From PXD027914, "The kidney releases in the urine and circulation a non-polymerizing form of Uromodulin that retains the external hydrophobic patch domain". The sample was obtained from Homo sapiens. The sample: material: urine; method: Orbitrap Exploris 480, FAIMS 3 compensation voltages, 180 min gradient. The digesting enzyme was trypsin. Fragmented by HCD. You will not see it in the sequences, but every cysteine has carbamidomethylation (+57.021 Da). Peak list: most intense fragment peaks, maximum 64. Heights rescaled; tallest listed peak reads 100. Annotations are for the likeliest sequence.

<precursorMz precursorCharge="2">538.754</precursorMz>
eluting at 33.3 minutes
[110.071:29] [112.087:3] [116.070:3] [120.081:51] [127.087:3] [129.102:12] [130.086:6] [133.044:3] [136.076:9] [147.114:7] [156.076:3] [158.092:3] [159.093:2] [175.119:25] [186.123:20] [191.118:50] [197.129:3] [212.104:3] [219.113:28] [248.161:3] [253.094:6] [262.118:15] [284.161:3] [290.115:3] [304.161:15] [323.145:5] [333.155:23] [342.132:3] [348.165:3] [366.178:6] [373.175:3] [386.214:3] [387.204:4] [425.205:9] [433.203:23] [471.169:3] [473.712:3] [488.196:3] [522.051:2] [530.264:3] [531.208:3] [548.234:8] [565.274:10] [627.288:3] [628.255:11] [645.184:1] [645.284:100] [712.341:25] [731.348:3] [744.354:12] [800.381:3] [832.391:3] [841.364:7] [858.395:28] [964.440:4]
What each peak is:
112.09  imm R-NH3
120.08  imm F
158.09  y1-NH3
175.12  y1
191.12  a2
197.13  internal VP
219.11  b2
262.12  internal FN
304.16  y2
323.15  y5^2
333.16  b3
342.13  internal PDE
433.20  y3
471.17  internal PDEE
531.21  y4-NH3
548.23  y4
628.26  y5-NH3
645.28  y5
744.35  y6
841.36  y7-NH3
858.40  y7
Candidates, best first:
  AFNVPDEER - 99%
Mods: none | Formula: C46H69N13O17 | Calculated monoisotopic mass: 1075.4934 Da | Explained intensity: 67% | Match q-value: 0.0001 | From protein: Protocadherin Fat 4 (FAT4, Q6V0I7) | Position in protein: 3270-3278 | Protein's organism: Homo sapiens | Measured neutral mass: 1075.493 Da